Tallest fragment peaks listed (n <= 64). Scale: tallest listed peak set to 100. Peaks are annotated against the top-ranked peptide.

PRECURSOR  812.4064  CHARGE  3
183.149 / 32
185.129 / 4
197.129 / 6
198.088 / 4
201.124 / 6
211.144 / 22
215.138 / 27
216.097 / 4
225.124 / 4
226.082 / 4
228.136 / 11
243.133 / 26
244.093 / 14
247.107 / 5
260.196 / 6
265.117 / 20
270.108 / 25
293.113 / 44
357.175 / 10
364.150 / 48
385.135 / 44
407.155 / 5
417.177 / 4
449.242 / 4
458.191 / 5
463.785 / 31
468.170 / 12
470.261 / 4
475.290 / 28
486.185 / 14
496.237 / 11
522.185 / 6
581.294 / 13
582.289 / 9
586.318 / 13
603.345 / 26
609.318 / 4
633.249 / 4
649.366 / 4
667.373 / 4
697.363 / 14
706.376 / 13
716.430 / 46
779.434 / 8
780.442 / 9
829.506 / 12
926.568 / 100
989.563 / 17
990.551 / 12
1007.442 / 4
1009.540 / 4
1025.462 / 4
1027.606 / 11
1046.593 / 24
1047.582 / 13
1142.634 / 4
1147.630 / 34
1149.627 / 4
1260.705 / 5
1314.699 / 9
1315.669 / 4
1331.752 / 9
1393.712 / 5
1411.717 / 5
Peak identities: PI-CO internal at 183.149, AL internal at 185.129, GSA-H2O internal at 198.088, y4-NH3^2 at 201.124, PI internal at 211.144, a2 at 215.138, GSA internal at 216.097, b2-H2O at 225.124, NE-H2O internal at 226.082, LN internal at 228.136, b2 at 243.133, NE internal at 244.093, y2 at 260.196, EY-CO internal at 265.117, PGD internal at 270.108, EY internal at 293.113, LNE internal at 357.175, PGDD internal at 385.135, NEY internal at 407.155, DFPG internal at 417.177, y9^2 at 463.785, b4 at 470.261, y5 at 475.290, PGDDT internal at 486.185, NEYD internal at 522.185, b5-H2O at 581.294, y6-NH3 at 586.318, y6 at 603.345, y14-H2O^2 at 697.363, y14^2 at 706.376, y7 at 716.430, y8 at 829.506, y9 at 926.568, b8-NH3 at 1007.442, y10 at 1027.606, y11 at 1142.634, y13 at 1314.699, y14-H2O at 1393.712, y14 at 1411.717
Matches:
  ELLNEYDFPGDDTPIIQGSALK (confident)
PTMs: none; Molecular formula: C109H167N25O38; Precursor error: +2.9 ppm; Explained intensity: 72%; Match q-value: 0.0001; Observed mass: 2434.197 Da; Order not fixed by the main ion series: E1-L2, L3-N4, E5-F8, G10-D11, G18-A20, L21-K22

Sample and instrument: The digesting enzyme was trypsin. Acquisition was done on Q Exactive HF.